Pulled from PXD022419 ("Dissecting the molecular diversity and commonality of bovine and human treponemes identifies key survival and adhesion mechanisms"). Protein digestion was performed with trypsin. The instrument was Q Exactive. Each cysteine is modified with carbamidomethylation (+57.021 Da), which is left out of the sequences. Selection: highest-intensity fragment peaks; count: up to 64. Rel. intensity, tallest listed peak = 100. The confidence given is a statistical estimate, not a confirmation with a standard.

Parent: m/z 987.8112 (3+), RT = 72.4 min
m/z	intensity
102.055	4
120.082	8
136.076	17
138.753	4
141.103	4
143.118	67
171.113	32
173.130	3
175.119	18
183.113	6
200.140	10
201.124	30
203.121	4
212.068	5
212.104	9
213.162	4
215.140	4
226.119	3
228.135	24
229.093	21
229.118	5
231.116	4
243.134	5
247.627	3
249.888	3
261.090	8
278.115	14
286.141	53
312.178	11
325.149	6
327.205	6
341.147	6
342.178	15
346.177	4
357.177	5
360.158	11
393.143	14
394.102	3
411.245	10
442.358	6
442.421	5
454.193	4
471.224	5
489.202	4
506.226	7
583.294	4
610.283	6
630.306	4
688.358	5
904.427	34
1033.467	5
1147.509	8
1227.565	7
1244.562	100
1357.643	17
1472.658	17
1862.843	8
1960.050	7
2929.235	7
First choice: GIDINNLEMVINYDLPNESENYVHR - confident
Precursor mass error: +4.8 ppm | Intensity explained: 84% | Bonds covered: 13 of 24 | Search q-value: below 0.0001 | From protein: ATP-dependent RNA helicase RhlB (Modular protein) (FUT82_12175, A0A0B7GRH9) | Position in protein: 306-330
Peak labels: 102.055 is imm E; 136.076 is imm Y; 143.118 is a2; 171.113 is b2; 175.119 is y1; 200.140 is IN-CO internal; 201.124 is ID-CO internal; 203.121 is MV-CO internal; 212.104 is PN internal; 215.140 is LE-CO internal; 228.135 is IN internal; 229.093 is NN internal; 229.118 is ID internal; 231.116 is MV internal; 243.134 is LE internal; 261.090 is EM internal; 278.115 is NY internal; 286.141 is b3; 312.178 is y2; 341.147 is PNE internal; 342.178 is INN internal; 357.177 is NLE internal; 360.158 is EMV internal; 393.143 is NYD internal; 411.245 is y3; 506.226 is INYD internal; 610.283 is b6-NH3; 688.358 is y5; 904.427 is y7; 1033.467 is y8; 1147.509 is y9; 1244.562 is y10; 1357.643 is y11; 1472.658 is y12; 1862.843 is y15